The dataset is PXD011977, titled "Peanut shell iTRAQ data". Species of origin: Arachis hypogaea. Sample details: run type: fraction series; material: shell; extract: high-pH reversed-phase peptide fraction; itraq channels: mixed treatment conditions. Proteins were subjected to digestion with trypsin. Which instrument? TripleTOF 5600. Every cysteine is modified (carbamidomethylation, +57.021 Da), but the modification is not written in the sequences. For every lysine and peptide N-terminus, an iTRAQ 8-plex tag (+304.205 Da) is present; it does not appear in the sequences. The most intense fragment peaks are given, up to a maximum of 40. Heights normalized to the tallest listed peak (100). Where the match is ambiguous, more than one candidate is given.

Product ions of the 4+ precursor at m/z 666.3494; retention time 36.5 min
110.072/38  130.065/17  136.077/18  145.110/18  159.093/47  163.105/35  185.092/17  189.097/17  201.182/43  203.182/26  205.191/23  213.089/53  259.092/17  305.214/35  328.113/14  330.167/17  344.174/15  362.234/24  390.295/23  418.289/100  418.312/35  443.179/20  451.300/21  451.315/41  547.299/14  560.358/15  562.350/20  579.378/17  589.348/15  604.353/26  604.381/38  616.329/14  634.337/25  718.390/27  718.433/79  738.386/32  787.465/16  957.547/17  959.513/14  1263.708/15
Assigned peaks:
451.315	y1 +K
579.378	y2 +Q
787.465	y4 +AH
1263.708	y8
738.386	y10++ +PN(+0.98)
418.289	b1 +I
604.381	b2 +W
718.433	b3 +N
562.350	y2-NH3
957.547	b6-H2O
390.295	a1
185.092	internal-SP
213.089	internal-PD
328.113	internal-DPN(+0.98)
330.167	internal-TLD
110.072	Imm-H
159.093	Imm-W
305.214	intact tag
Proposed sequence: IWNLGSPDPN(+0.98)FTLDAHQK
Confidence: 0.60
Alternative assignments: IWNLGSPDPNFTLDAHQK as its M+1 isotope [0.10]
Neutral mass: 2661.368 Da